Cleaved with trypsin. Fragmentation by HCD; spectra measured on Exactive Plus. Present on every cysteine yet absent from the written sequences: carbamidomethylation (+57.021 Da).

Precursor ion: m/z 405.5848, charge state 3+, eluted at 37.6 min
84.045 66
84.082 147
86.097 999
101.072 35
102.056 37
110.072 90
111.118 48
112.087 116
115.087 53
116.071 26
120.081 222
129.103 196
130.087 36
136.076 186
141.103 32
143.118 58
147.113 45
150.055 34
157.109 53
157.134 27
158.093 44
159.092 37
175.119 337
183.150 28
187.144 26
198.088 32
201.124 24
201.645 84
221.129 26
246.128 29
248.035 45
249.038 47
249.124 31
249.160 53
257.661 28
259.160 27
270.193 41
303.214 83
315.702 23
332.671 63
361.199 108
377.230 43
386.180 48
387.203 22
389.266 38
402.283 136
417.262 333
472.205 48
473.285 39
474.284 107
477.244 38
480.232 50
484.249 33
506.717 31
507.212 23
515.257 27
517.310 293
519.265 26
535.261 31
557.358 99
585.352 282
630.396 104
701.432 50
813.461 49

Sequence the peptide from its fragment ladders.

The precursor has m/z 405.5848 and charge 3+, which gives a neutral mass of 1213.733 Da.

y ions in order from the C-terminus, measured from water plus a proton (19.018):
y1 175.119: +156.101 = R
y2 303.214: +128.095 = K
y3 402.283: +99.069 = V
y4 517.310: +115.027 = D
y5 630.396: +113.086 = L/I
y6 701.432: +71.036 = A
Remainder from the last y ion to MH+: 513.31 = a gap, not read here

The b-ion series, read from the N-terminus, with a start of 1.007 (one proton):
b2 270.193: +269.186 = a gap (could be L/I + R, in either order)
b3 417.262: +147.069 = F
b5 585.352: +168.090 = a gap (could be A + P, in either order)
b7 813.461: +228.109 = a gap (could be D + L/I, or E + V, or M + P, in either order)
The gap from the last b ion to the whole peptide (MH+, less water) is 383.27, which corresponds to a gap, not read here

Given the precursor mass, the b ion at 417.262 and the y ion at 701.432 break bonds that are 97.05 apart: P

The steps fix [gap 269.186]FPALDVKR, where a mass stands for residues that they leave open. Any L could be I.

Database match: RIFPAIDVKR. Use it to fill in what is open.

The gap of 269.186 is RI, calculated 269.185.
Total: 1213.730 Da calculated, 1213.733 Da from the precursor.

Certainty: 0.99
Identified fragments: 175.119 y1 +R, 303.214 y2 +K, 402.283 y3 +V, 201.645 y3++, 517.310 y4 +D, 259.160 y4++, 630.396 y5 +I, 315.702 y5++, 701.432 y6 +A, 473.285 y8++ +FP, 270.193 b2 +RI, 417.262 b3 +F, 257.661 b4++ +P, 585.352 b5 +A, 813.461 b7 +ID, 157.109 y1-H2O, 158.093 y1-NH3, 389.266 a3, 557.358 a5, 84.082 immonium K-NH3, 86.097 immonium L/I, 112.087 immonium R-NH3, 120.081 immonium F